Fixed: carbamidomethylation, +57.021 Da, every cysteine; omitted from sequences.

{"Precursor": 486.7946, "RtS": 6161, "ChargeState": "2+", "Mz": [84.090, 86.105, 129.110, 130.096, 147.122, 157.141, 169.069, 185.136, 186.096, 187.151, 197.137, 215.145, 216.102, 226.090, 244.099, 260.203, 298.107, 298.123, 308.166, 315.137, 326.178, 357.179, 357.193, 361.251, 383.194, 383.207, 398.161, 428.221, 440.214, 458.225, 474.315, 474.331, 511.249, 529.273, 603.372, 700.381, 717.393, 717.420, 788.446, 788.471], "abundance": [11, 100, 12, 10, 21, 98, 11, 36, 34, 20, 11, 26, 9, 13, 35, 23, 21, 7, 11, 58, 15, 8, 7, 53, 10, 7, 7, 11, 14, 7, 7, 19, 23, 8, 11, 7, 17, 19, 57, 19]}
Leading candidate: ALANEITLK (firm, 99%)
Monoisotopic mass: 971.5651 Da
Intensity explained: 19%
Protein: Protein RecA (recA, A0AAW9KLP5)
Protein positions: 316-324
Taxon: Helicobacter pylori
Labelled peaks: y3+ = 361.251; y4+ = 474.331; y5+ = 603.372; y6-NH3+ = 700.381; y6+ = 717.420; y7+ = 788.446

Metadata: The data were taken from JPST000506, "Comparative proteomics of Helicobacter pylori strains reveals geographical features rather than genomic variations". Sample details: organism: Helicobacter pylori. The peptides come from proteins digested with trypsin.